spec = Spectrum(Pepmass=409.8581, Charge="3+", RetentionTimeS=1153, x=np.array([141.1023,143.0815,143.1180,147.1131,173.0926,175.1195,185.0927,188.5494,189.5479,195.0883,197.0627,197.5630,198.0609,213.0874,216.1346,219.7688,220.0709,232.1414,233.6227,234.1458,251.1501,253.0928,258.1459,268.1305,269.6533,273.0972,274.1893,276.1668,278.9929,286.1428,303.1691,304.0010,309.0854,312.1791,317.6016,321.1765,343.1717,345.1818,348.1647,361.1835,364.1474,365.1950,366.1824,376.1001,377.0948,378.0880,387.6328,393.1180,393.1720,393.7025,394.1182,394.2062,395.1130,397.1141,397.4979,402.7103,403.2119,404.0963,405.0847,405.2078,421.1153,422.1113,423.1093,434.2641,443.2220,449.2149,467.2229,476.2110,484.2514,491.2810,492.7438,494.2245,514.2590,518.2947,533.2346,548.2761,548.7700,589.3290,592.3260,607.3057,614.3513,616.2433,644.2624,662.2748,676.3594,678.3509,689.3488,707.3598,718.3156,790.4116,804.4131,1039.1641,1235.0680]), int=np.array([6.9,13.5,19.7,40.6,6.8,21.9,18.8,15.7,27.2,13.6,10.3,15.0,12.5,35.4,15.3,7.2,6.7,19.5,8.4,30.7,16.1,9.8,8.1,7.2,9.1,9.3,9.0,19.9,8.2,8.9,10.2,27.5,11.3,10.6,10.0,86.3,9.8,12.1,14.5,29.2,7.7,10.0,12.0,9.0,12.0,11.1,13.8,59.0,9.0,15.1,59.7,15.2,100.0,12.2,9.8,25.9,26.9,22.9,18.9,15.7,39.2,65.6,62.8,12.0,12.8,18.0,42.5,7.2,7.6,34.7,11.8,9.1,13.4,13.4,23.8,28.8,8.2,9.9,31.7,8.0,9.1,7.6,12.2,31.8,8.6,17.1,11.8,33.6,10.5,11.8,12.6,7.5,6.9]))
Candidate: HIDTVEGDEGR [confident]
Modified residues: none
Mass error: -0.2 ppm
Explained intensity: 15%
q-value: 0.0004
Source protein: Hexokinase-2 (HK2, A0A3Q1LZ02)
Residues: 244-254
Order not shown by the fragments: H1-I2
Identified fragments:
  467.2229 b4
  662.2748 y6
  361.1835 y3
  548.2761 b5-18
  533.2346 y5
  175.1195 y1
  232.1414 y2
  449.2149 b4-18
  251.1501 b2
  644.2624 y6-18
  366.1824 b3
  343.1717 y3-18
  476.2110 y4

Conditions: Sampled organism(s): Bos taurus. Conditions of this sample: material: testes parenchyma. The sample was digested using trypsin. The measurements used Q Exactive as the mass spectrometer and HCD for fragmentation.